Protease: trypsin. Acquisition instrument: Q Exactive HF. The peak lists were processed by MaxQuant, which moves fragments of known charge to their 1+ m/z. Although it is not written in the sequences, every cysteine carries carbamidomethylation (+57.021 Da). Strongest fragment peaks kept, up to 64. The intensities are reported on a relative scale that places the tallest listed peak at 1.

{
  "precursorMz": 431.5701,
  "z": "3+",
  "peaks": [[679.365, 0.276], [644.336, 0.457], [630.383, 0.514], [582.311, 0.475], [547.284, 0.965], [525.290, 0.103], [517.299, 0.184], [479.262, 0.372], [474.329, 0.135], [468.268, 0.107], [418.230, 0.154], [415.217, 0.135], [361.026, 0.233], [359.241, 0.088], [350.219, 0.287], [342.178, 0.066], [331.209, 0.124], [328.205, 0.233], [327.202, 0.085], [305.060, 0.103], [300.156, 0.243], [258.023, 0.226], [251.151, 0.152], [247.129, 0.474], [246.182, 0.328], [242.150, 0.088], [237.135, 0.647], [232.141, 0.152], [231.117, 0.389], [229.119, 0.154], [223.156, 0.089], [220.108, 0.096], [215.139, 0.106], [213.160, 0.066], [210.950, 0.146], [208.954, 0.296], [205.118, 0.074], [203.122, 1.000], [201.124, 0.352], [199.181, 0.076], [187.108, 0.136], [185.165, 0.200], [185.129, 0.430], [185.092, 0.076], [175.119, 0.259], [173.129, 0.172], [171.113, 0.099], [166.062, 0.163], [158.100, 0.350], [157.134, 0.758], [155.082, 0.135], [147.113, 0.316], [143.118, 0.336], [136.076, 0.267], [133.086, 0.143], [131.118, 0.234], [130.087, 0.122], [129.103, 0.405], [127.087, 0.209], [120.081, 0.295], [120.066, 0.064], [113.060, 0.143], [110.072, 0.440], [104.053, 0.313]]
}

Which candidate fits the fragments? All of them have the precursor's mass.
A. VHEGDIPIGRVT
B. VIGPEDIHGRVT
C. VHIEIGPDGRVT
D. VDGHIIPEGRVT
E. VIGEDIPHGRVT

VHIEIGPDGRVT, option C. Matching b and y ions: 2 for A, 2 for B, 6 for C, 1 for D and 2 for E.

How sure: very strong
Fragment matches:
| m/z | ion |
|---|---|
| 110.072 | H immonium |
| 120.066 | y1+ |
| 201.124 | y2-H2O+ |
| 237.135 | b2+ |
| 300.156 | internal EIG |
| 342.178 | y7-H2O++ |
| 350.219 | b3+ |
| 479.262 | b4+ |
| 547.284 | y5+ |
| 644.336 | y6+ |